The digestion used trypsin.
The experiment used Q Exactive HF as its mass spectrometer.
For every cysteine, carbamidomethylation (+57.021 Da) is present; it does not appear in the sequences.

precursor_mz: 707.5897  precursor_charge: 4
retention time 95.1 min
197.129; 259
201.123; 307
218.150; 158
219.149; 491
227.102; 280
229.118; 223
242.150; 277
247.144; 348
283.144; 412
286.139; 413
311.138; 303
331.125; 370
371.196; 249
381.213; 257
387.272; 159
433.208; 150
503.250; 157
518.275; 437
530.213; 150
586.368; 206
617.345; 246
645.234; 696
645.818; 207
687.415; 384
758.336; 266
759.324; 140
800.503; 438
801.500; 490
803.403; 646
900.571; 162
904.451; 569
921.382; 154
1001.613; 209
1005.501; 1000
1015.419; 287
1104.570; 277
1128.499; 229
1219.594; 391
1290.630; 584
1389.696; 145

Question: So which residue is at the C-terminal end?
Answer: K (lysine).

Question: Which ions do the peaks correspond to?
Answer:
- y_2 +AK, 218.15
- y_3 +Y, 381.21
- y_4 +H, 518.28
- y_5 +V, 617.35
- y_7 +GE, 803.40
- y_8 +T, 904.45
- y_9 +T, 1005.50
- y_9++, 503.25
- y_10 +V, 1104.57
- y_11 +D, 1219.59
- y_12 +A, 1290.63
- y_12++, 645.82
- y_13 +V, 1389.70
- b_3 +AAV, 242.15
- b_4 +E, 371.20
- b_10, 1015.42
- b_11 +L, 1128.50
- y_2-NH3, 201.12
- internal FV-CO, 219.15
- internal EP, 227.10
- internal VE, 229.12
- internal FV, 247.14
- internal YF-CO, 283.14
- internal VAD, 286.14
- internal YF, 311.14
- internal FVAD, 433.21
- internal PESTD, 530.21
- internal PESTDD, 645.23

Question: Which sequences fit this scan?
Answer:
  AAVEPESTDDLYFVADVTTGEVHYAK, probability 99%
Likely interfering peptide: TNDIAGDGTTTATVLTQAIVR [z=3] - b_3 331.13, y_3 387.27, y_5 586.37, y_6 687.42, y_7 800.50